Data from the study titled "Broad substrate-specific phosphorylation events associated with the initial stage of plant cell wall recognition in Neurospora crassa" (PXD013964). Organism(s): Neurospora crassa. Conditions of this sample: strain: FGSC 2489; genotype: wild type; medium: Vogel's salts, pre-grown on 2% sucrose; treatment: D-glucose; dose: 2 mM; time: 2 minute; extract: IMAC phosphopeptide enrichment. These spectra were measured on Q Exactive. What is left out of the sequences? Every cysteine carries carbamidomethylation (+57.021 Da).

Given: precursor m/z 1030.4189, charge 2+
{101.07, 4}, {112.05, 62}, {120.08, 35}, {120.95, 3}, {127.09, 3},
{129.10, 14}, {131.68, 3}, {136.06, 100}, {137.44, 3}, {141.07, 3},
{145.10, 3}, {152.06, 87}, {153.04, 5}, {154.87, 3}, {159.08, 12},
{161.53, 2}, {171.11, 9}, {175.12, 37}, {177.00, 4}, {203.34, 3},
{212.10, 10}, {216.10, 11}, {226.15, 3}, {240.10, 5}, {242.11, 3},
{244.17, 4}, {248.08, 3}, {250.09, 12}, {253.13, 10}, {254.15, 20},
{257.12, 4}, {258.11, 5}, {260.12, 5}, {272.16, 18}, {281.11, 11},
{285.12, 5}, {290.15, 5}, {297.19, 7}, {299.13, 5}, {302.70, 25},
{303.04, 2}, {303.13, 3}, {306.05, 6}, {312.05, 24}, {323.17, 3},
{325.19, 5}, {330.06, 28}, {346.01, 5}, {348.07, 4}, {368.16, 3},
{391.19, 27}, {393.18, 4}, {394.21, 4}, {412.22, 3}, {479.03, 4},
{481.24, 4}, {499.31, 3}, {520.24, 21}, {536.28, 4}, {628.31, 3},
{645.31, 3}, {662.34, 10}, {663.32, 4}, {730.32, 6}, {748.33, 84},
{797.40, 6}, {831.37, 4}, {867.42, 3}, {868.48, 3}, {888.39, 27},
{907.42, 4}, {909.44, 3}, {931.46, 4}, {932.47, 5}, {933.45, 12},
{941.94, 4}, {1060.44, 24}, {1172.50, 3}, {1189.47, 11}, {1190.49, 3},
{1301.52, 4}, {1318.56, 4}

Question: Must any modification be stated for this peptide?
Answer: Yes, it has phosphorylation on T13.

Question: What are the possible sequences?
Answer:
1. LGTASSQQEGDGT(+79.97)PMETDR (confidence 99%)

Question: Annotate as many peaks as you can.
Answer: [(101.07, "immonium Q"), (171.11, "b2+"), (175.12, "y1+"), (242.11, "TAS-H2O internal"), (244.17, "a3+"), (254.15, "b3-H2O+"), (260.12, "TAS internal"), (272.16, "b3+"), (285.12, "SSQ-H2O internal"), (290.15, "y2+"), (303.13, "SSQ internal"), (325.19, "b4-H2O+"), (391.19, "y3+"), (412.22, "b5-H2O+"), (520.24, "y4+"), (645.31, "b7+"), (730.32, "y6-H2O+"), (748.33, "y6+"), (831.37, "y7-H3PO4+"), (888.39, "y8-H3PO4+"), (1060.44, "y10-H3PO4+"), (1189.47, "y11-H3PO4+"), (1190.49, "y11-H3PO4+ isotope")]

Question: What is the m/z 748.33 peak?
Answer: m/z 748.33 represents y6+, namely the last 6 residues (PMETDR), charge 1+.

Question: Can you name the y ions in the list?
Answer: y1, y2, y3, y4 and y6.

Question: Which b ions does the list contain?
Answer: b2, b3 and b7.